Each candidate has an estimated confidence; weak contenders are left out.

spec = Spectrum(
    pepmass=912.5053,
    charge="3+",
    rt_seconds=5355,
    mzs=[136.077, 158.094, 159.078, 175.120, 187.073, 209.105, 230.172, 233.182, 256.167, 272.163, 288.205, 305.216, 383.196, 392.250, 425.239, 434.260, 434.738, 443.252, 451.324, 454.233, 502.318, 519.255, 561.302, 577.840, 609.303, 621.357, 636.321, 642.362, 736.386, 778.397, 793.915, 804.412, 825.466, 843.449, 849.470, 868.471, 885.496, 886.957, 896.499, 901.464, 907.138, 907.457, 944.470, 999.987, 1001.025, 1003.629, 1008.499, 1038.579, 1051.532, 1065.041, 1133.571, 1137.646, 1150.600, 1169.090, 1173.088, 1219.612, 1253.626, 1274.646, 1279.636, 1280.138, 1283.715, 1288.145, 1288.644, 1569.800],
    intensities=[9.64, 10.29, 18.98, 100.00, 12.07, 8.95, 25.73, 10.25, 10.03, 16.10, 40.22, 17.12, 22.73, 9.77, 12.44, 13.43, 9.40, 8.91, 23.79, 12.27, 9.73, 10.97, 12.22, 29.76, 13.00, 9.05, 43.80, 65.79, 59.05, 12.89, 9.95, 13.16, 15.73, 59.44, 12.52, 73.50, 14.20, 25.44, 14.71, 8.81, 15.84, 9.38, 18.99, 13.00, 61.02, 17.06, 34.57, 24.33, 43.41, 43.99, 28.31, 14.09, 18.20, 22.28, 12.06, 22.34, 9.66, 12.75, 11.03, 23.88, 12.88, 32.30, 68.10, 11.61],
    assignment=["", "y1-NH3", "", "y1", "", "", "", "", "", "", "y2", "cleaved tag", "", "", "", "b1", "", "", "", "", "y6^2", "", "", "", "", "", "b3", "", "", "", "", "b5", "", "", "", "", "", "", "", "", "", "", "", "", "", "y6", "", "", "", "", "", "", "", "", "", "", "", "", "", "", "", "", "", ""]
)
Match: [TMTpro]-ESDPATINAATEIDAPK[TMTpro]DLR
Reliability: 90%
PTMs: a TMTpro tag on the N-terminus and a TMTpro tag on K17
Elemental formula: C105[13C]14H197N27[15N]4O41
Matched intensity: 18%
Residues whose order the peaks leave open: S2-D3, P4-A5, T6-D14, A15-D18

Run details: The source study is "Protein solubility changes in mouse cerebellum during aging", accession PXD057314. Species sampled: Mus musculus. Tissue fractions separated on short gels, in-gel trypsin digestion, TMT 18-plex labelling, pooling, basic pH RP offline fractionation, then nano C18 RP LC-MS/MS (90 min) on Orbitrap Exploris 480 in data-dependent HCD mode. Sample conditions: run type: fraction series; material: cerebellum; fraction: 42. Digestion: trypsin. How were the spectra acquired? On Orbitrap Exploris 480, using HCD.